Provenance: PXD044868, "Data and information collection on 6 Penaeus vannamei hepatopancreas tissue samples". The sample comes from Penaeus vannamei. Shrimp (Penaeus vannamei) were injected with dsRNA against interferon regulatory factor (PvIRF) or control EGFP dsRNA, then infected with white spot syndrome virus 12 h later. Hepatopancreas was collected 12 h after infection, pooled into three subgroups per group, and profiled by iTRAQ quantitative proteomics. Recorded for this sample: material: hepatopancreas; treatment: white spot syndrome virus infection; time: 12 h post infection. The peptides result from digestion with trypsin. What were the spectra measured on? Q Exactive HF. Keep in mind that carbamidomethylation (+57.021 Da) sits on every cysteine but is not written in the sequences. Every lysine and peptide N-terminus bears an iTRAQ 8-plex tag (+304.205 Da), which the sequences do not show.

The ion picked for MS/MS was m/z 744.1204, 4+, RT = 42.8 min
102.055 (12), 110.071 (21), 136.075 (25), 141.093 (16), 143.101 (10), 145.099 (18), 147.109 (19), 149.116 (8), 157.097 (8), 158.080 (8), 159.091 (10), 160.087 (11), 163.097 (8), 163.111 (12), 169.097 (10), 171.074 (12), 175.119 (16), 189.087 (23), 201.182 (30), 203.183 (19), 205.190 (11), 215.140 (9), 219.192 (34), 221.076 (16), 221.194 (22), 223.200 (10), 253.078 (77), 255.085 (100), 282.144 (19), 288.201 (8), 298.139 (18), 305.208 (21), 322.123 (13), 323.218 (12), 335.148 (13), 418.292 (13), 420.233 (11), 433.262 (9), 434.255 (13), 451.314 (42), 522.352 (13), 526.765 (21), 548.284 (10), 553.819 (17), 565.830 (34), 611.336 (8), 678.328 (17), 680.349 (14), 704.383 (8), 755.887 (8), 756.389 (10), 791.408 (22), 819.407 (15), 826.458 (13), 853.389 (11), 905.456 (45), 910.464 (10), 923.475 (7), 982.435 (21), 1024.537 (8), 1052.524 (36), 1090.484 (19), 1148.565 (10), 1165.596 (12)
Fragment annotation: 175.119 [y_1], 288.201 [y_2], 553.819 [y_6++], 611.336 [y_7++], 755.887 [y_10++], 791.408 [y_11++], 853.389 [b_6], 982.435 [b_7], 1052.524 [y_16-NH3++], 102.055 [E immonium], 756.389 [y_10++ 13C]
Best hit: FGGDGDEPAELASMAN(deam)CKPELR
Estimated confidence: 0.75